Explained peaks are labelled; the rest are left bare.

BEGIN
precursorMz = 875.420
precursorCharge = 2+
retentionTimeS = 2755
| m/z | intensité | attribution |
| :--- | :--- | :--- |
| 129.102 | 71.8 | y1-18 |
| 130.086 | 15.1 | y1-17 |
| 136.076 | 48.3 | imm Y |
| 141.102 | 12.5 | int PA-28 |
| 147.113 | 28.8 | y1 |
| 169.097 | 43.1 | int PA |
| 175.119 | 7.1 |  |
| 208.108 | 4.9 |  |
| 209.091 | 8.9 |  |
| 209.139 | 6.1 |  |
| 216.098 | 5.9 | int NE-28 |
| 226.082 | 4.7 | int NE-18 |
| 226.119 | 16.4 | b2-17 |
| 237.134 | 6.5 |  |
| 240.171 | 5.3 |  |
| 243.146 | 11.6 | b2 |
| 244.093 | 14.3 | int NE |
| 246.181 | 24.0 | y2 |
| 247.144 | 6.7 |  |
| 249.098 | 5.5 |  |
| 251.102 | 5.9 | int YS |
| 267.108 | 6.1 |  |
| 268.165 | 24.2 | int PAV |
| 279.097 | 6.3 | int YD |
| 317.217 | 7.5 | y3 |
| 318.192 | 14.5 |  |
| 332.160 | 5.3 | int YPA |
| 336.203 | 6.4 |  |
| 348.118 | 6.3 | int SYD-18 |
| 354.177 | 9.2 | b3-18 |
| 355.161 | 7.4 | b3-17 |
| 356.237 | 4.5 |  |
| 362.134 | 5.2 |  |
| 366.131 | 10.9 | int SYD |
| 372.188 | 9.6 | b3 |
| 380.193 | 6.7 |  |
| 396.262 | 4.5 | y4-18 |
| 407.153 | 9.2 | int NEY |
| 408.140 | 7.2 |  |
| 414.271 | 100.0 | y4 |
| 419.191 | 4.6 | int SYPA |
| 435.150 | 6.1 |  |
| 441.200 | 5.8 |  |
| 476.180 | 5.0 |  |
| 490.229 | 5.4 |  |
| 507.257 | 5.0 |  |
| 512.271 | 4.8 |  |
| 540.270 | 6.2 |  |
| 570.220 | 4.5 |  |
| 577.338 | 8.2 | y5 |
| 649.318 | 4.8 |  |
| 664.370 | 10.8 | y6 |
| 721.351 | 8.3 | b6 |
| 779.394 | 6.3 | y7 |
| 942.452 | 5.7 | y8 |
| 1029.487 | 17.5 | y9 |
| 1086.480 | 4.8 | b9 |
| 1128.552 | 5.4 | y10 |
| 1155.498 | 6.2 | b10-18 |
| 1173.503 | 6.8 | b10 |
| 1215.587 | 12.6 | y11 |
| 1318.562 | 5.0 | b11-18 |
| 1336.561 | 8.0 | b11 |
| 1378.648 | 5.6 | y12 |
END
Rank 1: KNEYSVSYDSYPAVK
Confidence: very strong
Protein: TPR domain protein (TDE_1342, Q73N14); Organism: Treponema denticola; Observed mass: 1748.825 Da; Order taken from the database: K1-N2

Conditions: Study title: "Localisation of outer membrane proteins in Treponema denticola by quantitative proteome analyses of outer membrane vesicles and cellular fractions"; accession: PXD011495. This one is from Treponema denticola ATCC 35405. SDS-PAGE for 6 min, in-gel trypsin digestion, Orbitrap (Q Exactive) LC-MS/MS, label-free quantification with MaxQuant. Sample conditions: strain: ATCC 35405. The enzyme used for digestion was trypsin. Instrument used: Q Exactive.